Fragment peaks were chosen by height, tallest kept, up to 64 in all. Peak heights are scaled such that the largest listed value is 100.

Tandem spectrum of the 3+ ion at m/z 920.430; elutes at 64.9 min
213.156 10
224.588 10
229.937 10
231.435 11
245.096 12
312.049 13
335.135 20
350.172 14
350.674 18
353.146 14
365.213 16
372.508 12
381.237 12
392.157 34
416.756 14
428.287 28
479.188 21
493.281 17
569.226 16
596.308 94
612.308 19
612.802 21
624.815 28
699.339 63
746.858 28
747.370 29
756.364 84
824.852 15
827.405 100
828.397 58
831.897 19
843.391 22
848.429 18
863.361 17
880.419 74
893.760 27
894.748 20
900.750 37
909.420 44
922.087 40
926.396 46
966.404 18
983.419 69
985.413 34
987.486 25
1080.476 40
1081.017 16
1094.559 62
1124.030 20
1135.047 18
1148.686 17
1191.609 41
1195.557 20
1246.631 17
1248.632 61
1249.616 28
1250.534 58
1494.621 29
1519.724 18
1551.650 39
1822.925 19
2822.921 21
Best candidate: QGPSGSSGERGPP(ox)GP(ox)MGPPGLAGPPGESGR
P(correct): 20%
Competing matches: QGPSGSSGERGPP(ox)GPM(ox)GPPGLAGPPGESGR (20%)
The peaks do not settle the modification site.
Assigned peaks (first sequence):
internal-P(ox)M: 245.10
y7 2+: 350.17
b4-NH3: 353.15
y13 2+: 596.31
y14 2+: 624.82
y7: 699.34
y16 2+: 746.86
y8: 756.36
b18-NH3 2+: 824.85
y9: 827.41
y18 2+: 831.90
y19 2+: 880.42
b10-NH3: 926.40
b11-NH3: 983.42
b12-NH3: 1080.48
y12: 1094.56
y13: 1191.61
y26 2+: 1195.56
y14: 1248.63
b14-NH3: 1250.53
b16-NH3: 1494.62
b17-NH3: 1551.65

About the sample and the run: Species sampled: Mus musculus. Frozen retinas ground in liquid nitrogen, lysed in SDC buffer, reduced with TCEP, alkylated with chloroacetamide, digested with Lys-C and trypsin, desalted on C18; label-free DDA LC-MS/MS on Q Exactive, MaxQuant/MaxLFQ quantification. Experimental condition: material: retina; genotype: Pde6b rd10 homozygous; health: retinitis pigmentosa model; time: postnatal day 38; setting: dark rearing to postnatal day 28, then cyclic light rearing for 9 days; sex: female. The protein sample was treated with trypsin for digestion. MS2 spectra: HCD, acquired on Q Exactive.